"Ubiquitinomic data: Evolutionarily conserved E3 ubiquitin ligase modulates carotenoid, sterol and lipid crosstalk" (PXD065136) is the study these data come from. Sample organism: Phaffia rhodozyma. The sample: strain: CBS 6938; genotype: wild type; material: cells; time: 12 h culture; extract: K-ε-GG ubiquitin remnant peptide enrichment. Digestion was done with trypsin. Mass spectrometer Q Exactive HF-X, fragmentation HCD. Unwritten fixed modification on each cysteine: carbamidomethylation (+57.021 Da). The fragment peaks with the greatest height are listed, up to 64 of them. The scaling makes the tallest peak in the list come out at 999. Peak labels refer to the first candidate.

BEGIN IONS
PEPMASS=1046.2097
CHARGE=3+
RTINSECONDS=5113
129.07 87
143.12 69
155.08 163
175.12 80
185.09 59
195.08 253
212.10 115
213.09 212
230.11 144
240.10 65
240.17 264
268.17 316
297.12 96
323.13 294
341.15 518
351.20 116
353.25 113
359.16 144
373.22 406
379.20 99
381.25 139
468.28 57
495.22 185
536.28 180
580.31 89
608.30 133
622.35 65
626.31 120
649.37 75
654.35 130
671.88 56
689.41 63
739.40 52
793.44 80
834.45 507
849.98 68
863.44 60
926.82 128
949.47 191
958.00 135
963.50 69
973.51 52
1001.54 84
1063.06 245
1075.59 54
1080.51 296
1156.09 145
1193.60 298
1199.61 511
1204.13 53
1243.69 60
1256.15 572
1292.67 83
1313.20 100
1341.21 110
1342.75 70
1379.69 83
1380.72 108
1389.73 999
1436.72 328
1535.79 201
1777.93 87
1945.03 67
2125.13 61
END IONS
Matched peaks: {"y1 +R": 175.12, "y3 +PT": 373.22, "y4 +Y": 536.28, "y5 +L": 649.37, "y7 +GQ": 834.45, "y8 +D": 949.47, "y9 +M": 1080.51, "y10 +L": 1193.60, "y11 +V": 1292.67, "y12 +S": 1379.69, "y13 +G": 1436.72, "y14 +V": 1535.79, "y15 +K[GG]": 1777.93, "y16++ +H": 958.00, "y18 +PL": 2125.13, "y18++": 1063.06, "y20++ +GE": 1156.09, "y21++ +S": 1199.61, "y22++ +I": 1256.15, "y24++ +GI": 1341.21, "y25++ +P": 1389.73, "y25+++": 926.82, "b3 +ETQ": 359.16, "b6 +PGI": 626.31, "b7 +I": 739.40, "y25-H2O++": 1380.72, "b2-H2O": 213.09, "b3-H2O": 341.15, "b5-H2O": 495.22, "b6-H2O": 608.30, "b18-H2O++": 963.50, "internal PG": 155.08, "internal TQ-H2O": 212.10, "internal TQ": 230.11, "internal PGI": 268.17, "internal PGII": 381.25, "internal PGIIS": 468.28, "internal PLHK[GG]V": 689.41}
Peptide candidates:
- ETQPGIISGEPLHK[GG]VGSVLMDGQLYPTR (99%)
Modifications: a diglycine remnant of ubiquitin on K14
Formula: C137H222N38O44S
Calculated monoisotopic mass: 3135.6023 Da
Explained intensity: 76%
Cleavages seen: 20 of 27
Observed mass: 3135.607 Da
Order not shown by the fragments: E1-Q3, G5-I6, G9-E10, P11-L12, G22-Q23, P26-T27